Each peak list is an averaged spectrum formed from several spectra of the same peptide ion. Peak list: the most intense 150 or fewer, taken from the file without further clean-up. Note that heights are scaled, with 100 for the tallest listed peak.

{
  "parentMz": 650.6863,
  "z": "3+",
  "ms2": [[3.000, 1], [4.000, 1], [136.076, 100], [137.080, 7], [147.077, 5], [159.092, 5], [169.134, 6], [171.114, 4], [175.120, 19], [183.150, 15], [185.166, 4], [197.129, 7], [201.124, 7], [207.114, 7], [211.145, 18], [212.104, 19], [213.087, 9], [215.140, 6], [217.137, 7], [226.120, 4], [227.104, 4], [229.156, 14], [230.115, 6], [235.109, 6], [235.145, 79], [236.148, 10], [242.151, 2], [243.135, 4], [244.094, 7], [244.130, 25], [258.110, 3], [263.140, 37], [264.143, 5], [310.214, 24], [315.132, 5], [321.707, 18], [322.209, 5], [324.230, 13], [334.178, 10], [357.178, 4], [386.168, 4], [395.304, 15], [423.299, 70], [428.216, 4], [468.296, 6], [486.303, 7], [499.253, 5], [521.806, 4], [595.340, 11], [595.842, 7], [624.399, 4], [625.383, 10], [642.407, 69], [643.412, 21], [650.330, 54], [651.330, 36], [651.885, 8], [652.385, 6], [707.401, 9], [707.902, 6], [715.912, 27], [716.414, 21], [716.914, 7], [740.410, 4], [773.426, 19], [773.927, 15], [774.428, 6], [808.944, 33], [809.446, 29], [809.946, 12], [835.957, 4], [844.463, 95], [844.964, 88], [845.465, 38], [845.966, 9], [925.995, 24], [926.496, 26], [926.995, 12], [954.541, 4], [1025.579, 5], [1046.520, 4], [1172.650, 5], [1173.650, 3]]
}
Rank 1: VYAADQLFATLDPTLRR
ID confidence: almost certain
Molecular formula: C88H140N24O26 | Monoisotopic mass: 1949.0371 Da | Matched intensity: 72% | Organism: Escherichia coli | Order taken from the database: Q6-L7, A9-D12, P13-R16
Peak assignments:
| m/z | ion |
|---|---|
| 136.08 | immonium Y |
| 137.08 | immonium Y isotope |
| 175.12 | y1+ |
| 197.13 | internal-TL-H2O |
| 207.11 | internal-YA-CO |
| 213.09 | internal-DP |
| 215.14 | internal-TL |
| 235.11 | internal-YA |
| 235.15 | a2+ |
| 236.15 | a2+ isotope |
| 242.15 | internal-QL |
| 244.09 | internal-DQ |
| 258.11 | internal-AAD |
| 263.14 | b2+ |
| 264.14 | b2+ isotope |
| 315.13 | internal-ADQ |
| 321.71 | y5++ |
| 322.21 | y5++ isotope |
| 334.18 | b3+ |
| 357.18 | internal-DQL |
| 386.17 | internal-AADQ |
| 428.22 | internal-ADQL |
| 468.30 | internal-PTLR |
| 521.81 | y9++ |
| 595.34 | y10++ |
| 595.84 | y10++ isotope |
| 624.40 | y5-H2O+ |
| 625.38 | y5-NH3+ |
| 642.41 | y5+ |
| 643.41 | y5+ isotope |
| 707.40 | y12-NH3++ |
| 707.90 | y12-NH3++ isotope |
| 715.91 | y12++ |
| 716.41 | y12++ isotope |
| 716.91 | y12++ 2nd isotope |
| 740.41 | y6-NH3+ |
| 773.43 | y13++ |
| 773.93 | y13++ isotope |
| 774.43 | y13++ 2nd isotope |
| 808.94 | y14++ |
| 809.45 | y14++ isotope |
| 809.95 | y14++ 2nd isotope |
| 835.96 | y15-NH3++ |
| 844.46 | y15++ |
| 844.96 | y15++ isotope |
| 845.47 | y15++ 2nd isotope |
| 845.97 | y15++ 3rd isotope |
| 926.00 | y16++ |
| 926.50 | y16++ isotope |
| 927.00 | y16++ 2nd isotope |
| 954.54 | y8-NH3+ |
| 1025.58 | y9-NH3+ |
| 1172.65 | y10-NH3+ |
| 1173.65 | y10-NH3+ isotope |

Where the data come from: Taxonomy: Escherichia coli. Tandem mass spectra were obtained by HCD.